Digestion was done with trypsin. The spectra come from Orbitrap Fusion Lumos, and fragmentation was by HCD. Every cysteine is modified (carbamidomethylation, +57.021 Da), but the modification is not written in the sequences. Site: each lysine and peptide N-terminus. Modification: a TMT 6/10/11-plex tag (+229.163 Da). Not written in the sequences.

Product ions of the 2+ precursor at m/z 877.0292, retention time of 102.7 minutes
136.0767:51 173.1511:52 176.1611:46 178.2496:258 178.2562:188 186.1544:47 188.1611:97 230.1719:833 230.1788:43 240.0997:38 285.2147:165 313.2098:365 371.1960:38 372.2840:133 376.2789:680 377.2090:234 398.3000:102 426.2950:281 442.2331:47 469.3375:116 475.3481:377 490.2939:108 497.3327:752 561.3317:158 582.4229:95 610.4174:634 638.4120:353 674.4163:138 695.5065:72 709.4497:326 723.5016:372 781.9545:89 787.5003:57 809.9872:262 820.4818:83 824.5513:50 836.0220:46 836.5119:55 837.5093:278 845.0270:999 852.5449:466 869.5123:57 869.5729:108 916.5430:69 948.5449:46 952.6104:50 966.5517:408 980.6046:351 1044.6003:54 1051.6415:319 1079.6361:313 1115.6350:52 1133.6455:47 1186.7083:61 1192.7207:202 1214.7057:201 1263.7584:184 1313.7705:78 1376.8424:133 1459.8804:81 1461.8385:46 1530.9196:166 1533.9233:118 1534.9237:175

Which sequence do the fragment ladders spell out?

Precursor record: m/z 877.0292 | charge 2+ | neutral mass 1752.044 Da.

Here is the y series, read from the C-terminus and starting from water plus a proton (19.018):
y1 376.2789: +357.2611 = K(+229.16)
y2 475.3481: +99.0692 = V
y3 638.4120: +163.0639 = Y
y4 709.4497: +71.0377 = A
y5 837.5093: +128.0596 = Q
y6 966.5517: +129.0424 = E
y7 1079.6361: +113.0844 = L/I
y8 1192.7207: +113.0846 = L/I
y9 1263.7584: +71.0377 = A
y10 1376.8424: +113.0840 = L/I
Final y -> MH+: 376.21 = M(+15.99) with the terminal +229.16

b-ion series, N-terminus onward, starting at 1.007 (a proton):
b1 377.2090: +376.2017 = M(+15.99) with the terminal +229.16
b2 490.2939: +113.0849 = L/I
b3 561.3317: +71.0378 = A
b4 674.4163: +113.0846 = L/I
b5 787.5003: +113.0840 = L/I
b6 916.5430: +129.0427 = E
b7 1044.6003: +128.0573 = Q
b8 1115.6350: +71.0347 = A
Between the last b ion and the whole peptide (MH+ - H2O): 619.41 = a gap that this step does not resolve

Assigned peptide M(+15.99)LALLEQAYVK, theoretical mass 1752.026 Da. The mass differences alone cannot distinguish L from I.

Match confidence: firm, 99%
Fragment ions:
imm. Y: 136.08
cleaved tag: 230.17
internal LEQ: 371.20
y(1): 376.28
b(1): 377.21
b(2)-64: 426.30
internal LEQA: 442.23
y(2): 475.35
b(2): 490.29
b(3)-64: 497.33
b(3): 561.33
b(4)-64: 610.42
y(3): 638.41
b(4): 674.42
y(4): 709.45
b(5)-64: 723.50
b(5): 787.50
y(5)-17: 820.48
y(5): 837.51
prec-64^2+: 845.03
b(6)-64: 852.54
b(6): 916.54
y(6)-18: 948.54
y(6): 966.55
b(7)-64: 980.60
b(7): 1044.60
b(8)-64: 1051.64
y(7): 1079.64
b(8): 1115.64
y(8): 1192.72
b(9)-64: 1214.71
y(9): 1263.76
b(10)-64: 1313.77
y(10): 1376.84